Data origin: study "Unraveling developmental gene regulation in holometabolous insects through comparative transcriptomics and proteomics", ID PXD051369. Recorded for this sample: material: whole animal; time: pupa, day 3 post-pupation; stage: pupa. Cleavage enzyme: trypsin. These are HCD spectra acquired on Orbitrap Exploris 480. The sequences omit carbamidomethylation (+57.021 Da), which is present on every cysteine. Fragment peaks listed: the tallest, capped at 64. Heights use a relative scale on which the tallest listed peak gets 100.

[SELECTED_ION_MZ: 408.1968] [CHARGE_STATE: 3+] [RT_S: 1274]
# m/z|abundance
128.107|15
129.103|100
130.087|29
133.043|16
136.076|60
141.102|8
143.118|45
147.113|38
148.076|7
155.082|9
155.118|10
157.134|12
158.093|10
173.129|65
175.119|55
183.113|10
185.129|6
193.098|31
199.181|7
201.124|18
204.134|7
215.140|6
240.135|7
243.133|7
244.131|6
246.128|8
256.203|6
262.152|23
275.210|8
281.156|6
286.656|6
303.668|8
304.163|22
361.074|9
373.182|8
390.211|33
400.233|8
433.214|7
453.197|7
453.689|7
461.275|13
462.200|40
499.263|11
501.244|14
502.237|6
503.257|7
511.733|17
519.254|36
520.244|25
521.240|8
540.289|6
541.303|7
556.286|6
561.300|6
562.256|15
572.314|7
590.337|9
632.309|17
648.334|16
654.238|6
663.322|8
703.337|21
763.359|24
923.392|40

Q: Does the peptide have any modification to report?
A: None to report.

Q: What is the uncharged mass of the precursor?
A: 1221.569 Da, the result of (m/z minus 1.00728) times 3.

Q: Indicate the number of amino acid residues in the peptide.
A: The peptide is 10 residues long.

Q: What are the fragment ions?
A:
y1 +R: 175.119
y2 +E: 304.163
y5 +KSE: 648.334
y6 +D: 763.359
y7 +C: 923.392
y7(2+): 462.200
y8(2+) +V: 511.733
y9(2+) +T: 562.256
b2 +VT: 201.124
y1-17: 158.093
y6-18(2+): 373.182
y7-18(2+): 453.197
y7-17(2+): 453.689
b2-18: 183.113
a2: 173.129
imm(C(cam)): 133.043

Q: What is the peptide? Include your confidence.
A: VTVCDKSEER (99%)